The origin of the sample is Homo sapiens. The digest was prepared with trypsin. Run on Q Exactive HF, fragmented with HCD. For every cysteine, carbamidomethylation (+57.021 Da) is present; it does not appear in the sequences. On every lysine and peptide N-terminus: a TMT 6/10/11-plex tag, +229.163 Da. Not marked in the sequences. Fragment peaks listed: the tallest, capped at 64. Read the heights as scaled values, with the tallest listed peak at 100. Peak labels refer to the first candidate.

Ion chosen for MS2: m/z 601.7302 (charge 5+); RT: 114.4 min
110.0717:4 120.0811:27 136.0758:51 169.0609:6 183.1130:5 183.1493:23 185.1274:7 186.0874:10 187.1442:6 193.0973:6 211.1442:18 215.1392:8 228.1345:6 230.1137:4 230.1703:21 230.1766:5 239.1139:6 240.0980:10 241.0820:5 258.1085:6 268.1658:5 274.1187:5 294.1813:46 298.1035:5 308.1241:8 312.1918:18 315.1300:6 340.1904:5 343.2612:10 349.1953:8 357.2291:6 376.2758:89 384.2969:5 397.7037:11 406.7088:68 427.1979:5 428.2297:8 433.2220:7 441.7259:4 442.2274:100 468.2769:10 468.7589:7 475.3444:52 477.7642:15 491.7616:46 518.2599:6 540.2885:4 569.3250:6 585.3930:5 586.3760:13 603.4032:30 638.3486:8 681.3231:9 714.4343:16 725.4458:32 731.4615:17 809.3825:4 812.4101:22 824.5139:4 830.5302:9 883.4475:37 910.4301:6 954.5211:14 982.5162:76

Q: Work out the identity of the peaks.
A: 376.2758 -> y1 +K, 475.3444 -> y2 +V, 603.4032 -> y3 +Q, 731.4615 -> y4 +Q, 830.5302 -> y5 +V, 468.2769 -> b2 +TH, 569.3250 -> b3 +T, 349.1953 -> b4²⁺ +Q, 812.4101 -> b5 +D, 406.7088 -> b5²⁺, 883.4475 -> b6 +A, 442.2274 -> b6²⁺, 982.5162 -> b7 +V, 491.7616 -> b7²⁺, 540.2885 -> b8²⁺ +P, 585.3930 -> y3-H2O, 586.3760 -> y3-NH3, 714.4343 -> y4-NH3, 954.5211 -> y15-H2O²⁺, 340.1904 -> b4-H2O²⁺, 397.7037 -> b5-H2O²⁺, 433.2220 -> b6-H2O²⁺, 638.3486 -> b10-H2O²⁺, 183.1493 -> internal PL-CO, 186.0874 -> internal GQ, 187.1442 -> internal LT-CO, 211.1442 -> internal PL, 215.1392 -> internal LT, 228.1345 -> internal VQ, 230.1137 -> internal TQ, 239.1139 -> internal HT, 240.0980 -> internal QE-H2O, 258.1085 -> internal QE, 268.1658 -> internal AVP, 294.1813 -> internal PLT-H2O, 308.1241 -> internal SGY, 312.1918 -> internal PLT, 315.1300 -> internal QDA, 110.0717 -> imm(H), 120.0811 -> imm(F), 136.0758 -> imm(Y), 230.1703 -> tag ion

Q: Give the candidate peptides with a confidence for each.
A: THTQDAVPLTLGQEFSGYVQQVK
Assignment confidence: 0.99

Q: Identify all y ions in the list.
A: y1, y2, y3, y4 and y5.

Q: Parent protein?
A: Fumarate hydratase, mitochondrial (FH, P07954), residues 234 to 256.